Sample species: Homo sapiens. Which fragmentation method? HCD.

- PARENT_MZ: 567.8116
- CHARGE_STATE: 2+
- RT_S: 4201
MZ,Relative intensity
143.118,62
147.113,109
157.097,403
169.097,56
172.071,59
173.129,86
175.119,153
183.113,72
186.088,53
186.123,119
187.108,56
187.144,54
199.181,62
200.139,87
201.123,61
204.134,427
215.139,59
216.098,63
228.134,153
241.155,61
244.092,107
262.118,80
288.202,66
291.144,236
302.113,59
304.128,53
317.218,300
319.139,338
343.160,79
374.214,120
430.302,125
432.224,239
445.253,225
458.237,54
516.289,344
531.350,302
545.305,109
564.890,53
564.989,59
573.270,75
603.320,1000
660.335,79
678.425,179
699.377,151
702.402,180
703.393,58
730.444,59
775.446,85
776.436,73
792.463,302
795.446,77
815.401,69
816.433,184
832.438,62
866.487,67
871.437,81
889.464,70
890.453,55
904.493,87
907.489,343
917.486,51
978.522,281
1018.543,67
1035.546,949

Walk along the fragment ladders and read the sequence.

Neutral precursor mass: 1133.609 Da, from m/z 567.8116 at charge 2+.

Beginning at water plus a proton (19.018), read the y ions from the C-terminus:
y1 147.113: +128.095 = K
y2 204.134: +57.021 = G
y3 317.218: +113.084 = L/I
y4 430.302: +113.084 = L/I
y5 531.350: +101.048 = T
y6 678.425: +147.075 = F
y7 792.463: +114.038 = N
y8 907.489: +115.026 = D
y9 978.522: +71.033 = A
y10 1035.546: +57.024 = G
From the last y ion up to MH+: 99.07 = V

b series, read from the N-terminus, starting from a proton (1.007):
b 157.097: +156.090 = a gap that may be R, or G + V (this step gives no order)
b 228.134: +71.037 = A
b 343.160: +115.026 = D

We match the spectrum to VGADNFTLLGK, calculated mass 1133.608 Da. Note that the steps do not separate L from I.

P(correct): 99%
Fragment matches: y10 at 1035.55, y2 at 204.13, b2 at 157.10, y8 at 907.49, y5 at 531.35, y7 at 792.46, y3 at 317.22, y9 at 978.52, y6 at 678.43, b3 at 228.13, y4 at 430.30, y2-H2O at 186.12, y1 at 147.11, GAD internal at 244.09, a3 at 200.14, NF internal at 262.12, b4 at 343.16, TL internal at 215.14, y2-NH3 at 187.11, y8-NH3 at 890.45, TL-CO internal at 187.14